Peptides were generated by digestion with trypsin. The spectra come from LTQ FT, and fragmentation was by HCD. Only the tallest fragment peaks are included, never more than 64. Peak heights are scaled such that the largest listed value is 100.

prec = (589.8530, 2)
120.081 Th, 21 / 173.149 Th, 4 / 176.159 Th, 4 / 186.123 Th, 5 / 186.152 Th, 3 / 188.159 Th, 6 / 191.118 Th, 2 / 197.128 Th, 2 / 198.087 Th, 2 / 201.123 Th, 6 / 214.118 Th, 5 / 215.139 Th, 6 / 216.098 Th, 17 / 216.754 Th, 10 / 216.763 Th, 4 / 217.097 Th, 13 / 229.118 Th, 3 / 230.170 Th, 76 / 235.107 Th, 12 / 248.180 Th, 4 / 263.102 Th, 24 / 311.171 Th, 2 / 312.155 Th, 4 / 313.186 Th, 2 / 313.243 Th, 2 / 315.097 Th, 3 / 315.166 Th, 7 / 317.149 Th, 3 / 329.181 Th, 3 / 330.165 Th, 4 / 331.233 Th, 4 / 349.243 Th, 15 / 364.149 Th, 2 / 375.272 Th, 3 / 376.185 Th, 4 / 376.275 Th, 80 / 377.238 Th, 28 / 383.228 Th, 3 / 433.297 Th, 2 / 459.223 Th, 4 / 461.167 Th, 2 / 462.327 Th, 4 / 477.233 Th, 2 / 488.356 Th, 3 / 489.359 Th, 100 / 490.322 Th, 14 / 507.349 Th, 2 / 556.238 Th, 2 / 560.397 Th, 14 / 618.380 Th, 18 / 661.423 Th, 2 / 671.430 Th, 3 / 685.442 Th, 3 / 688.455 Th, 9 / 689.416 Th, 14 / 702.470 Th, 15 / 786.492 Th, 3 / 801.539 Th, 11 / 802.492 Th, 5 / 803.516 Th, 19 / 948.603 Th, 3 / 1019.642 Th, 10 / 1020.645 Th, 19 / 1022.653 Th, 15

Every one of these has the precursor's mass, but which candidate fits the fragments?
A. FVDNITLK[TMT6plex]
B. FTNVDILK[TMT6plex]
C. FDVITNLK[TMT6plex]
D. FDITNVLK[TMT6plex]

Final answer: D, FDITNVLK[TMT6plex]. Matches (b and y ions) = 2 for A, 2 for B, 3 for C and 7 for D.

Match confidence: near certain, 98%
Annotated peaks: 376.275 y1 | 489.359 y2 | 702.470 y4 | 803.516 y5 | 263.102 b2 | 376.185 b3 | 477.233 b4 | 685.442 y4-NH3 | 786.492 y5-NH3 | 459.223 b4-H2O | 235.107 a2 | 186.123 int. NV-CO | 197.128 int. IT-H2O | 198.087 int. TN-H2O | 201.123 int. DI-CO | 214.118 int. NV | 215.139 int. IT | 216.098 int. TN | 229.118 int. DI | 311.171 int. ITN-H2O | 312.155 int. DIT-H2O | 315.166 int. TNV | 329.181 int. ITN | 330.165 int. DIT | 120.081 immonium F | 230.170 whole tag